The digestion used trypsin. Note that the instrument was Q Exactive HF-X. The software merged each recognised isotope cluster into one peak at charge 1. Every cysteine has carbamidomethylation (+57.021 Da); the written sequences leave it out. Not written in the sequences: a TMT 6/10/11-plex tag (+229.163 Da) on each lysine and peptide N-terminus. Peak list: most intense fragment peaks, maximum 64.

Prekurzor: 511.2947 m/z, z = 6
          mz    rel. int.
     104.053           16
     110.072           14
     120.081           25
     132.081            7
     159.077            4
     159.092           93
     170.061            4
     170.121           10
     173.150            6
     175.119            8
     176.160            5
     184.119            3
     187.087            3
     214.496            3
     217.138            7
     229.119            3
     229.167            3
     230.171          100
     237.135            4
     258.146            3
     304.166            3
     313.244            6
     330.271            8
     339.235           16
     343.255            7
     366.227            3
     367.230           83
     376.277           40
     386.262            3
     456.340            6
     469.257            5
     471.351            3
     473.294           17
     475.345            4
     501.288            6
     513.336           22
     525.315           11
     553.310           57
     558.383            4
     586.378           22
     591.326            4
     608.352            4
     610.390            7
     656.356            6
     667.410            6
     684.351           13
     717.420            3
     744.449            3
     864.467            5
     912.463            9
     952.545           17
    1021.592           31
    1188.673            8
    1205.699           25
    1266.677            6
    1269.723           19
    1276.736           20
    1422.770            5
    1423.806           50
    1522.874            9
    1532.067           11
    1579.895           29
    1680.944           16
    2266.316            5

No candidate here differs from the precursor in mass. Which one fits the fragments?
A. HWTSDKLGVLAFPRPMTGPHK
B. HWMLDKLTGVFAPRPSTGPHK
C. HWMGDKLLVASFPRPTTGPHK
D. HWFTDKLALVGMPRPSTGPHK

HWMLDKLTGVFAPRPSTGPHK, labeled B.

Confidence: high
Fragment annotation:
ion	m/z
y1 +K	376.277
y2 +H	513.336
y3 +P	610.390
y4 +G	667.410
y7 +PST	952.545
y9 +PR	1205.699
y10 +A	1276.736
y11 +F	1423.806
y12 +V	1522.874
y13 +G	1579.895
y14 +T	1680.944
y17 +DKL	2266.316
b1 +H	367.230
b1^2	184.119
b2 +W	553.310
b3 +M	684.351
b5 +LD	912.463
b6 +K	1269.723
y9-NH3	1188.673
a1	339.235
a2	525.315
a3	656.356
prec^3	1021.592
TG internal	159.077
LD internal	229.119
TGV internal	258.146
GVF internal	304.166
KL internal	471.351
DK internal	473.294
LDK internal	586.378
MLDK internal	717.420
immonium M	104.053
immonium H	110.072
immonium F	120.081
immonium W	159.092
whole tag	230.171